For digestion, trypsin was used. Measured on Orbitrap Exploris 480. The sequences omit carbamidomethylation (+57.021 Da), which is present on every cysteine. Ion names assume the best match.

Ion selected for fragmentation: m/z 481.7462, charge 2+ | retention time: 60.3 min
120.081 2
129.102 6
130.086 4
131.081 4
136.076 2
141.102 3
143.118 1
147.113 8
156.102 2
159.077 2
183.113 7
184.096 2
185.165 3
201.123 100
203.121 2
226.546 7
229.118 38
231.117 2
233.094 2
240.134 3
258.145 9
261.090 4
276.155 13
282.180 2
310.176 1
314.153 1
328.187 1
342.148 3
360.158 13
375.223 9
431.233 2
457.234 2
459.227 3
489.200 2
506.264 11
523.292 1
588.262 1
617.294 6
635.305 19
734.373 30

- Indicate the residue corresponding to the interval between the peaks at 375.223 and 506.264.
  The distance between the peaks is 131.041, which fits the residue mass of methionine (M), 131.040.

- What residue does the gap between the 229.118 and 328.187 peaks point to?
  A gap of 99.069 fits valine (V), residue mass 99.068.

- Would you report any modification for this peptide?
  No reportable modification.

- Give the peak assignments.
  a2 at 201.12; b2 at 229.12; y6 at 734.37; y5 at 635.31; y2 at 276.16; int. VEM at 360.16; y4 at 506.26; y2-H2O at 258.15; y3 at 375.22; y1 at 147.11; y1-H2O at 129.10; y5-H2O at 617.29; int. EM at 261.09; y1-NH3 at 130.09; int. VEM-H2O at 342.15; int. VEMV at 459.23; int. EMVE at 489.20; int. MV at 231.12; int. MV-CO at 203.12; b4 at 457.23; int. EM-CO at 233.09; b3-H2O at 310.18; b3 at 328.19

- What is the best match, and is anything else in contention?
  {"DLVEMVEK": 0.99}

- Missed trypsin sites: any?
  Count: 0.

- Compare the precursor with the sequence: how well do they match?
  From the calculated m/z, 481.7468, an error of -1.2 ppm follows.

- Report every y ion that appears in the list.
  y1, y2, y3, y4, y5 and y6.

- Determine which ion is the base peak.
  The peak at m/z 201.123 belongs to a2, i.e. the first 2 residues (DL), charge 1+, minus CO.